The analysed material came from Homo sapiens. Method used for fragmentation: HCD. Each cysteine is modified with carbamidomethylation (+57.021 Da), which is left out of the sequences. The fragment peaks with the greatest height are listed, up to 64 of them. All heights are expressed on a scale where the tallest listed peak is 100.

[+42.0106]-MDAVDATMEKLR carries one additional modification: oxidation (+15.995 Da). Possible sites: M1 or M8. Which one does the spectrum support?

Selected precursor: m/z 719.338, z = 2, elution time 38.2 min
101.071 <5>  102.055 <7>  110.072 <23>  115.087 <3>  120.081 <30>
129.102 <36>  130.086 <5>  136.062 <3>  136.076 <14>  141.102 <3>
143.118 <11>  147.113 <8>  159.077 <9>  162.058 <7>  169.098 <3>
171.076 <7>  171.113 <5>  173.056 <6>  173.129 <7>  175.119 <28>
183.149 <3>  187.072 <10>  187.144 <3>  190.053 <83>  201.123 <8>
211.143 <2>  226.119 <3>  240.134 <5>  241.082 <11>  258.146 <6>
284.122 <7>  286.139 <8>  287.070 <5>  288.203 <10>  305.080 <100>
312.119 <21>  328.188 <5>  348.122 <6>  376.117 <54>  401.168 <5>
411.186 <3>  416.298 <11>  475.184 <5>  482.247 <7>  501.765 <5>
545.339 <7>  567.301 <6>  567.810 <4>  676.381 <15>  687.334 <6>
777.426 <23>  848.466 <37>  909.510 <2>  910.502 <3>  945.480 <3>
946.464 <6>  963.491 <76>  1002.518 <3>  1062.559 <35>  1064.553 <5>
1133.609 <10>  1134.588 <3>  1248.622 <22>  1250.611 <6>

Site assignment: M1 ([+42.0106]-M[+15.9949]DAVDATMEKLR). Looking at b1 at 190.053, b2 at 305.080 and y8 at 963.491, the match is with M1, not with M8.

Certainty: 99%
Identified fragments:
imm E: 102.06
internal AV-CO: 143.12
internal DA-CO: 159.08
a1: 162.06
internal AV: 171.11
y1: 175.12
internal DA: 187.07
b1: 190.05
internal EK-H2O: 240.13
b2-CH4SO: 241.08
internal EK: 258.15
internal DAV: 286.14
b2-H2O: 287.07
y2: 288.20
b2: 305.08
b3-CH4SO: 312.12
a3: 348.12
b3: 376.12
internal DAVD: 401.17
b4-CH4SO: 411.19
y3: 416.30
b4: 475.18
y8++: 482.25
y4: 545.34
y10++: 567.30
y5: 676.38
prec-CH4SO++: 687.33
y6: 777.43
y7: 848.47
y8-H2O: 945.48
y8-NH3: 946.46
y8: 963.49
y9: 1062.56
y11: 1248.62